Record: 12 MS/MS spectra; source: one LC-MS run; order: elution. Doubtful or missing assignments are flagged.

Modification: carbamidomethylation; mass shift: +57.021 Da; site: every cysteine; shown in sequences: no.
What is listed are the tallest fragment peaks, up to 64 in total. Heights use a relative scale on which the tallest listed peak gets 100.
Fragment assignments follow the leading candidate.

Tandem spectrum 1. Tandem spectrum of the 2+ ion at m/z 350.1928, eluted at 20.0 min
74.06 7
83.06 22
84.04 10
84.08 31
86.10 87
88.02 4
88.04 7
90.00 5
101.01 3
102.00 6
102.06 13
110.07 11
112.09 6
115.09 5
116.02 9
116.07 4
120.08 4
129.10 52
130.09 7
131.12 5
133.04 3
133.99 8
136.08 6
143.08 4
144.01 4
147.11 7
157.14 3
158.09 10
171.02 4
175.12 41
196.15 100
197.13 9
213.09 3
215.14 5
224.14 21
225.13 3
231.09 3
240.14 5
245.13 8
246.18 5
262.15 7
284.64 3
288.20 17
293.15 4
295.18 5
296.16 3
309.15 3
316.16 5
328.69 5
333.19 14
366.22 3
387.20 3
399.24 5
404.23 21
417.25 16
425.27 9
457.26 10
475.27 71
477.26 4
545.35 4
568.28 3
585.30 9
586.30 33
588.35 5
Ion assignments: 175.12: y1 +R | 262.15: y2 +S | 333.19: y3 +A | 404.23: y4 +A | 475.27: y5 +A | 588.35: y6 +L | 225.13: b2 +(pyro)-QL | 296.16: b3 +A | 158.09: y1-NH3 | 245.13: y2-NH3 | 316.16: y3-NH3 | 457.26: y5-H2O | 84.04: a1 | 197.13: a2 | 86.10: Imm-L/I | 112.09: Imm-R-NH3
Interpretation: (pyro)-QLAAASR
Estimated probability: 0.90
Calculated mass: 698.3711 Da | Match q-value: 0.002 | Source protein: Heat shock protein 20.8 (Hsp20.8A, Q9GN07) | Residues: 56-62 | Taxon: Bombyx mori

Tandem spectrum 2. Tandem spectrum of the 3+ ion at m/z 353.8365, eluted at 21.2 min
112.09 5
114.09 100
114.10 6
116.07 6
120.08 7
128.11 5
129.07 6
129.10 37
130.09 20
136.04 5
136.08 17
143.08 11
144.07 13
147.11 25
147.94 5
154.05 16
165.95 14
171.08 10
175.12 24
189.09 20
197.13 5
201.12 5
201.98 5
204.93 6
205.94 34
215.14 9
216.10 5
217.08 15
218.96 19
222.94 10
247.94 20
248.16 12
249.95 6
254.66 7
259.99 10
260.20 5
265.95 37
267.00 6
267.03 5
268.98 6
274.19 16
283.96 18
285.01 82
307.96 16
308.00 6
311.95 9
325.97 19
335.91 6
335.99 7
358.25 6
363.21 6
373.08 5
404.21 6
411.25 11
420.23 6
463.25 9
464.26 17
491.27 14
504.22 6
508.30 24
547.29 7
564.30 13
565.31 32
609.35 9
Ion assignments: 175.12: y1 +R | 274.19: y2 +V | 411.25: y3 +H | 508.30: y4 +P | 254.66: y4++ | 609.35: y5 +T | 404.21: y7-H2O++ | 171.08: b2-CH4SO | 112.09: Imm-R-NH3
Interpretation: SM(ox)SETPHVR
Estimated probability: 0.90
Calculated mass: 1058.4815 Da | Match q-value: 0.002 | Source protein: Strictosidine synthase conserved region domain-containing protein (A0A8R2APC6) | Residues: 305-313 | Taxon: Bombyx mori

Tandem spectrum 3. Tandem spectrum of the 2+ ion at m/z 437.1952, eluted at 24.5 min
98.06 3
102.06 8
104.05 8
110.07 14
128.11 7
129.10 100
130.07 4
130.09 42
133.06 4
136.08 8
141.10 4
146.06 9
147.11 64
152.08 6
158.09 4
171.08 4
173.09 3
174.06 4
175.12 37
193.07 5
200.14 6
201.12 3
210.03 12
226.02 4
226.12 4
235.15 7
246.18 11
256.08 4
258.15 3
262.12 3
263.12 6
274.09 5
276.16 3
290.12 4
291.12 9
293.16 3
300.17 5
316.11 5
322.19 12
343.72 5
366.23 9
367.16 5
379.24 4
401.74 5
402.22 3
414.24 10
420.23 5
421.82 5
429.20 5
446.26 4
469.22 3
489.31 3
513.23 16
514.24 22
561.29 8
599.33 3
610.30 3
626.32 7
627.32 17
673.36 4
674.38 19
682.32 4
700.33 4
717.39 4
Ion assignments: 147.11: y1 +K | 700.33: y6 | 174.06: b1 +(ac)-M | 129.10: y1-H2O | 130.09: y1-NH3 | 682.32: y6-H2O | 146.06: a1 | 316.11: int. EDA | 102.06: Imm-E | 104.05: Imm-M | 110.07: Imm-H
Interpretation: (ac)-MEDAHTK
Estimated probability: 0.80
Other contenders: none of these - 0.20

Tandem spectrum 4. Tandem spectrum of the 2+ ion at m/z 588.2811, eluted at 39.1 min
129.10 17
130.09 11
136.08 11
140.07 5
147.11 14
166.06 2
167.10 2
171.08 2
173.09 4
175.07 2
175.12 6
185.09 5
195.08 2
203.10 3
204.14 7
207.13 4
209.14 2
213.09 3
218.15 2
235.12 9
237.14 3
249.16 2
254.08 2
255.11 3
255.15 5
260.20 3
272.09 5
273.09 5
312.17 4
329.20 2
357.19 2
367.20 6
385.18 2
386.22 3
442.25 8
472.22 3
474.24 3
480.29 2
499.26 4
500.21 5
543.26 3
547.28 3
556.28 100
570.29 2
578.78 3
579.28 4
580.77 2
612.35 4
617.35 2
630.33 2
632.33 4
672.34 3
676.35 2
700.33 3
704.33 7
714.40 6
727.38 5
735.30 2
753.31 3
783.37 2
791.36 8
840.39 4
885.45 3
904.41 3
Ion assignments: 175.12: y1 +R | 329.20: y3 +GP | 676.35: y6 +LSM(ox) | 791.36: y7 +D | 474.24: y8++ +R | 385.18: b3 +(ac)-ADR | 500.21: b4 +D | 700.33: b6 +LS | 255.15: y2-NH3 | 312.17: y3-NH3 | 499.26: y5-CH4SO | 612.35: y6-CH4SO | 727.38: y7-CH4SO | 442.25: y8-CH4SO++ | 783.37: b7-CH4SO | 840.39: b8-CH4SO | 357.19: a3 | 472.22: a4 | 672.34: a6 | 556.28: precursor-CH4SO++ | 579.28: precursor-H2O++
Interpretation: (ac)-ADRDLSM(ox)GPR
Estimated probability: 0.90
Calculated mass: 1174.5401 Da | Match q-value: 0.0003 | Source protein: Density-regulated protein (101745156, A0A8R1WLG0) | Residues: 2-11 | Taxon: Bombyx mori

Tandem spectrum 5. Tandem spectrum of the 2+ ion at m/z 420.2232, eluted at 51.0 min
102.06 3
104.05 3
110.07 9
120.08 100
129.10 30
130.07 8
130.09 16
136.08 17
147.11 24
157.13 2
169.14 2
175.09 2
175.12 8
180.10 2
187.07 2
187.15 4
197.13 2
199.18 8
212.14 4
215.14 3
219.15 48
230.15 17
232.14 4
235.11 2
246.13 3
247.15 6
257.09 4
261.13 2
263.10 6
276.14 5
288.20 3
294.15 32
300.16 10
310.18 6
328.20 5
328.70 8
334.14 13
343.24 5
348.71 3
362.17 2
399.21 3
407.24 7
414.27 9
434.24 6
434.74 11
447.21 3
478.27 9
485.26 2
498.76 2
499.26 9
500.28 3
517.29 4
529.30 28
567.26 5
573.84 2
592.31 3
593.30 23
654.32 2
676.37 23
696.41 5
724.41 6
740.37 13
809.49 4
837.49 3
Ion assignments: 147.11: y1 +K | 294.15: y2 +M(ox) | 407.24: y3 +I | 478.27: y4 +A | 593.30: y5 +D | 740.37: y6 +F | 247.15: b2 +VF | 362.17: b3 +D | 129.10: y1-H2O | 130.09: y1-NH3 | 230.15: y2-CH4SO | 276.14: y2-H2O | 343.24: y3-CH4SO | 414.27: y4-CH4SO | 529.30: y5-CH4SO | 676.37: y6-CH4SO | 219.15: a2 | 187.07: int. DA | 235.11: int. FD-CO | 261.13: int. IM(ox) | 263.10: int. FD | 300.16: int. DAI | 334.14: int. FDA | 104.05: Imm-M | 120.08: Imm-F
Interpretation: VFDAIM(ox)K
Estimated probability: 0.99
Calculated mass: 838.4259 Da | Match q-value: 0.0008

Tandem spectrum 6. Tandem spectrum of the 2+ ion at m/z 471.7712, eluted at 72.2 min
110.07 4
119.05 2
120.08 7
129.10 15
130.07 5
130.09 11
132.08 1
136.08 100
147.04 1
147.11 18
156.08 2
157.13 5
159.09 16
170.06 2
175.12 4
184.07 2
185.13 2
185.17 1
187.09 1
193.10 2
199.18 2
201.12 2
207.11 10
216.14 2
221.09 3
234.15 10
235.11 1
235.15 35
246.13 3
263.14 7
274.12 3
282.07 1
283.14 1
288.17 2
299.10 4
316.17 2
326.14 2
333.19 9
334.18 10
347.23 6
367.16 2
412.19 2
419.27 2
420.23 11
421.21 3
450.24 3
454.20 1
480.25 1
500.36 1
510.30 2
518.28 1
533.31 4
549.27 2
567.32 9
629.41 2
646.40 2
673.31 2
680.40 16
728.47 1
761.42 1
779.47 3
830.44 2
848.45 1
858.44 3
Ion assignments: 147.11: y1 +K | 234.15: y2 +S | 347.23: y3 +L | 510.30: y4 +Y | 567.32: y5 +G | 680.40: y6 +I | 779.47: y7 +V | 263.14: b2 +YV | 129.10: y1-H2O | 130.09: y1-NH3 | 216.14: y2-H2O | 235.15: a2 | 193.10: int. GY-CO | 201.12: int. LS | 221.09: int. GY | 334.18: int. IGY | 421.21: int. GYLS | 136.08: Imm-Y
Interpretation: YVIGYLSK
Estimated probability: 0.99
Calculated mass: 941.5222 Da | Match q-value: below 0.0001

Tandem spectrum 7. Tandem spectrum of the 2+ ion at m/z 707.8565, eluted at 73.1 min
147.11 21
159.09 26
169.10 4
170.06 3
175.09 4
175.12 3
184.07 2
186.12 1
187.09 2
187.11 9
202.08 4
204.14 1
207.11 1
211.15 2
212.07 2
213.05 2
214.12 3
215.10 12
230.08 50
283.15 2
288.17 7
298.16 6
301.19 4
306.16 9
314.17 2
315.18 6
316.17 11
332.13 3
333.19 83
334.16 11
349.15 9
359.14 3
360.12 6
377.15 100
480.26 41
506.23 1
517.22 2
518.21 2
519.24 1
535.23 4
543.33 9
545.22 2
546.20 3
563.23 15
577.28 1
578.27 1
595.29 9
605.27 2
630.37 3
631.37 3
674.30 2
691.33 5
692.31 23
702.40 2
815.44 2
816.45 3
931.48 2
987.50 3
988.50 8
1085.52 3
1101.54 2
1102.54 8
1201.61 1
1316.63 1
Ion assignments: 147.11: y1 +K | 333.19: y2 +W | 543.33: y4 +PL | 815.44: y7 +NAS | 987.50: y9 +GD | 1101.54: y10 +N | 215.10: b2 +VD | 314.17: b3 +V | 315.18: y2-H2O | 316.17: y2-NH3 | 187.11: a2 | 159.09: Imm-W
Interpretation: VDVNGDNASPLWK
Estimated probability: 0.99
Calculated mass: 1413.6888 Da | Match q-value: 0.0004 | Source protein: Glutathione peroxidase (gpx, Q4H1F9) | Residues: 137-149 | Taxon: Bombyx mori

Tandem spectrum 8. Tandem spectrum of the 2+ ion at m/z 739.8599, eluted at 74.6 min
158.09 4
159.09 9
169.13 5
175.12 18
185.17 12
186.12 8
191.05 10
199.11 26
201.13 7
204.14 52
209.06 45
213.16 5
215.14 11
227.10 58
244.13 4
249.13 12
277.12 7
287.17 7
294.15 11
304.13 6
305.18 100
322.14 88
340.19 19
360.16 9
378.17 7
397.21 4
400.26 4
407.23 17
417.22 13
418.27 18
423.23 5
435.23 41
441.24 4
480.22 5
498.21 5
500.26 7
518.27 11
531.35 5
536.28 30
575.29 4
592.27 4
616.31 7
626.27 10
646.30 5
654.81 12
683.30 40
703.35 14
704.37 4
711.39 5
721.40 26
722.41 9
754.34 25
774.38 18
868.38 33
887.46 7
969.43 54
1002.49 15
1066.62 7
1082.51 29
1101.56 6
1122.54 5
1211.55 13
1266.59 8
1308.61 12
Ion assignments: 175.12: y1 +R | 498.21: y3 +YC | 626.27: y5 +GA | 683.30: y6 +G | 754.34: y7 +A | 868.38: y8 +N | 969.43: y9 +T | 1082.51: y10 +L | 1211.55: y11 +E | 1308.61: y12 +P | 654.81: y12++ | 397.21: b4 | 158.09: y1-NH3 | 646.30: y12-NH3++ | 340.19: int. LPE | 441.24: int. PELT
Interpretation: GLPELTNAGGAYCR
Estimated probability: 0.99
Calculated mass: 1477.6984 Da | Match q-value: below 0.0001

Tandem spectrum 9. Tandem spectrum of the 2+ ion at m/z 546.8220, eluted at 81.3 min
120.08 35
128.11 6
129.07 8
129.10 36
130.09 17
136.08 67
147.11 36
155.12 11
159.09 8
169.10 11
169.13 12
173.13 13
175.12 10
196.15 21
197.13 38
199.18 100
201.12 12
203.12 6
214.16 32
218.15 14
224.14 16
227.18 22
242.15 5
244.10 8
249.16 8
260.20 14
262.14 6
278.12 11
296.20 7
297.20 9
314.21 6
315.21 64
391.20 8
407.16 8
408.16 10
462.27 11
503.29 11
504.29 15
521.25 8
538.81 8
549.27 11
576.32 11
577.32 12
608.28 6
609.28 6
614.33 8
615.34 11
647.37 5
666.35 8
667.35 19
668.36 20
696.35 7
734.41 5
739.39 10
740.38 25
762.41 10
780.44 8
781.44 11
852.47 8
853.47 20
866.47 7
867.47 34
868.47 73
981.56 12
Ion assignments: 147.11: y1 +K | 260.20: y2 +I | 503.29: y5 +GGE | 666.35: y6 +Y | 866.47: y8 +SL | 227.18: b2 +II | 314.21: b3 +S | 647.37: b6 +LYG | 129.10: y1-H2O | 130.09: y1-NH3 | 762.41: y7-NH3 | 296.20: b3-H2O | 199.18: a2 | 244.10: int. GGE | 278.12: int. YGG | 391.20: int. LYGG | 407.16: int. YGGE | 136.08: Imm-Y
Interpretation: IISLYGGEIK
Estimated probability: 0.99
Calculated mass: 1091.6227 Da | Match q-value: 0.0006 | Source protein: ribose-5-phosphate isomerase (110384695, A0A8R2AI06) | Residues: 154-163 | Taxon: Bombyx mori
Further peaks fit a co-eluting peptide: QLLYNFPAK [z=2] - 218.15: y2 | 242.15: b2 | 315.21: y3 | 462.27: y4 | 576.32: y5 | 739.39: y6 | 852.47: y7

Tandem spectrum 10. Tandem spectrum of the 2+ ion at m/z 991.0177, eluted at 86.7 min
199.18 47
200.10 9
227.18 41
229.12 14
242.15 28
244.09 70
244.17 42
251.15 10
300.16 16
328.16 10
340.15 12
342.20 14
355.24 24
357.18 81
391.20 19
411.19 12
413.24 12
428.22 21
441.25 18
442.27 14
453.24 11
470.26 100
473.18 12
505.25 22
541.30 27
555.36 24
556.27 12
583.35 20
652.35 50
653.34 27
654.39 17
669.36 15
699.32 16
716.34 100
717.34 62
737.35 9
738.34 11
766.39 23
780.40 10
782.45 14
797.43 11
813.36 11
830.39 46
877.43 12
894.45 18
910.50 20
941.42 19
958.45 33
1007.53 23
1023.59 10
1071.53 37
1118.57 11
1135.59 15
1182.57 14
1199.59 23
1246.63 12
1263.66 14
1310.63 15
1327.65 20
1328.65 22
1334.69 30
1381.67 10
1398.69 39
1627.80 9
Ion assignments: 244.17: y2 +PK | 391.20: y3 +M(ox) | 505.25: y4 +N | 716.34: y6 +PN | 830.39: y7 +N | 958.45: y8 +Q | 1071.53: y9 +L | 1199.59: y10 +Q | 1327.65: y11 +Q | 1398.69: y12 +A | 227.18: b2 +IL | 355.24: b3 +Q | 470.26: b4 +D | 583.35: b5 +I | 654.39: b6 +A | 782.45: b7 +Q | 910.50: b8 +Q | 1023.59: b9 +L | 441.25: y4-CH4SO | 652.35: y6-CH4SO | 699.32: y6-NH3 | 766.39: y7-CH4SO | 813.36: y7-NH3 | 894.45: y8-CH4SO | 941.42: y8-NH3 | 1007.53: y9-CH4SO | 1135.59: y10-CH4SO | 1182.57: y10-NH3 | 1263.66: y11-CH4SO | 1310.63: y11-NH3 | 1334.69: y12-CH4SO | 1381.67: y12-NH3 | 453.24: b4-NH3 | 199.18: a2 | 442.27: a4 | 555.36: a5 | 200.10: int. AQ | 229.12: int. DI | 242.15: int. LQ | 244.09: int. QD | 300.16: int. DIA | 328.16: int. AQQ | 357.18: int. LQD | 428.22: int. QDIA | 473.18: int. PNNM(ox) | 1328.65: y11 iso1
Interpretation: ILQDIAQQLQNPNNM(ox)PK
Estimated probability: 0.99
Calculated mass: 1980.0099 Da | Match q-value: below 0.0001

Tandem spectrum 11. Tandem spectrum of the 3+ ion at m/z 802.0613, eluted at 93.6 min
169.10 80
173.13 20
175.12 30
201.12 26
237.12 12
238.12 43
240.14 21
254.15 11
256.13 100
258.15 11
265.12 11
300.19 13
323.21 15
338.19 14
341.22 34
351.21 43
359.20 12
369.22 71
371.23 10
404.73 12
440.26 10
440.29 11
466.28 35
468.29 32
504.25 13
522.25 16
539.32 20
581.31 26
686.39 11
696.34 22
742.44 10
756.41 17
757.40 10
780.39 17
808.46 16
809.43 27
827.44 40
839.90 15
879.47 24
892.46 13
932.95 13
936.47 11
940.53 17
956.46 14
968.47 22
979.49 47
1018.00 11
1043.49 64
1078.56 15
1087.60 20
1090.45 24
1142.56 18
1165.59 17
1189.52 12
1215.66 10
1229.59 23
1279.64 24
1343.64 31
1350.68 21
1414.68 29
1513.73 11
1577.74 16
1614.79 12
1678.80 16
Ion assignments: 175.12: y1 +R | 756.41: y6 | 827.44: y7 +A | 940.53: y8 +I | 1087.60: y9 +F | 1215.66: y10 +Q | 201.12: b2 +VT | 1090.45: b10 | 1189.52: b11 +V | 1577.74: b14 +QFI | 809.43: y7-H2O | 173.13: a2
Interpretation: VTSHSNDEYGVQFIATIEHTR
Estimated probability: 0.90
Calculated mass: 2403.1455 Da | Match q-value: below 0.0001

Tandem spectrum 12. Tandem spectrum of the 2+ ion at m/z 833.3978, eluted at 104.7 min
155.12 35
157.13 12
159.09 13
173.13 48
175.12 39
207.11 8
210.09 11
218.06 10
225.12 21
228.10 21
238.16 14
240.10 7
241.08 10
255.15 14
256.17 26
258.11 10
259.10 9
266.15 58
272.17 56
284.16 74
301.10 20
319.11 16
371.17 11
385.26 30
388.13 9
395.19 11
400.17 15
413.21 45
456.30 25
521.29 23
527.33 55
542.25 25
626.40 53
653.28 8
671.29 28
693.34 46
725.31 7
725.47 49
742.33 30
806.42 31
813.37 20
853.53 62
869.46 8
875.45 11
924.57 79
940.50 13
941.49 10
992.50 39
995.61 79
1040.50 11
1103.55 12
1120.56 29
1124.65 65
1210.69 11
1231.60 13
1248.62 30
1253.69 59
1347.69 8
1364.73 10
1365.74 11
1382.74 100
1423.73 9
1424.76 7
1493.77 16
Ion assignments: 175.12: y1 +R | 521.29: y4 +FAQ | 693.34: y6 +GD | 806.42: y7 +I | 992.50: y8 +W | 1120.56: y9 +Q | 1248.62: y10 +Q | 1347.69: y11 +V | 218.06: b2 +GC | 319.11: b3 +T | 1231.60: y10-NH3 | 301.10: b3-H2O | 400.17: b4-H2O | 159.09: Imm-W
Interpretation: GCTVQQWIGDFAQR
Estimated probability: 0.99
Calculated mass: 1664.7729 Da | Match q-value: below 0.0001

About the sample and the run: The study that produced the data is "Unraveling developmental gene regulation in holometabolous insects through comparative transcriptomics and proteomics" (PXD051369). The material is from Bombyx mori. Recorded for this sample: material: whole animal; time: egg, freshly laid (white); stage: egg. Proteins were cut into peptides with trypsin. Mass spectrometer Orbitrap Exploris 480, fragmentation HCD.